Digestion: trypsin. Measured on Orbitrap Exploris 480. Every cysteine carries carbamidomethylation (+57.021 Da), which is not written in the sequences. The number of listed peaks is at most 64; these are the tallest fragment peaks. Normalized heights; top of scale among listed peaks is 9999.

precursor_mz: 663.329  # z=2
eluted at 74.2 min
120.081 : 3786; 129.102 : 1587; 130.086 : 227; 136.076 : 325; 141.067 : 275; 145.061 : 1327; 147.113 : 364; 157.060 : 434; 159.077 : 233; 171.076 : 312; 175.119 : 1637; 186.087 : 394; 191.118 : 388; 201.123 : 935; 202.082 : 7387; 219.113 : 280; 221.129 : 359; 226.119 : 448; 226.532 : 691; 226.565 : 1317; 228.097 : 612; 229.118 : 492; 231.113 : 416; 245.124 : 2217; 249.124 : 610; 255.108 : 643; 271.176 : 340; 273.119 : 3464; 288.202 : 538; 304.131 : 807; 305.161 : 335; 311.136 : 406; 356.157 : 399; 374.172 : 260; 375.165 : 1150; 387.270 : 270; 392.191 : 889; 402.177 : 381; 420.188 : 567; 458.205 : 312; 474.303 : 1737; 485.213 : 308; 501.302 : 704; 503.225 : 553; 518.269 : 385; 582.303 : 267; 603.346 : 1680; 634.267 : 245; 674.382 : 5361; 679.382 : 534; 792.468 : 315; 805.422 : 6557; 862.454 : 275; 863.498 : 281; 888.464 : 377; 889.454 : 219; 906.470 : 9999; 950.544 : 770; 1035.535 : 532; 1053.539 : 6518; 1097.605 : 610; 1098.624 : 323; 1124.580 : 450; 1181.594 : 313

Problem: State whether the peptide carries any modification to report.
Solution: No, none.

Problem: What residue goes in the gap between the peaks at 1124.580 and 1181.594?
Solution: That is a gap of 57.014, so it matches glycine (G) (residue mass 57.021).

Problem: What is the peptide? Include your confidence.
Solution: SGGAFTMAESVLR
Probability correct: 99%
Alternatives: none close

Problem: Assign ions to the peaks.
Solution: 175.119 -> y1, 288.202 -> y2, 387.270 -> y3, 474.303 -> y4, 603.346 -> y5, 674.382 -> y6, 805.422 -> y7, 906.470 -> y8, 1053.539 -> y9, 1124.580 -> y10, 1181.594 -> y11, 145.061 -> b2, 202.082 -> b3, 273.119 -> b4, 420.188 -> b5, 271.176 -> y2-NH3, 888.464 -> y8-H2O, 1035.535 -> y9-H2O, 518.269 -> y9-H2O++, 255.108 -> b4-H2O, 402.177 -> b5-H2O, 503.225 -> b6-H2O, 634.267 -> b7-H2O, 245.124 -> a4, 392.191 -> a5, 186.087 -> int. GGA, 191.118 -> int. AF-CO, 219.113 -> int. AF, 221.129 -> int. FT-CO, 231.113 -> int. FT-H2O, 249.124 -> int. FT, 304.131 -> int. TMA, 120.081 -> F immonium

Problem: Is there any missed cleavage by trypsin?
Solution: No.

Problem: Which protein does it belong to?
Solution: D-glycerate permease (Ferpe_1488, H9UDG4), residues 81 to 93.

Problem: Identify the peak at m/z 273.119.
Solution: The m/z 273.119 peak is b4, meaning the first 4 residues (SGGA), charge 1+.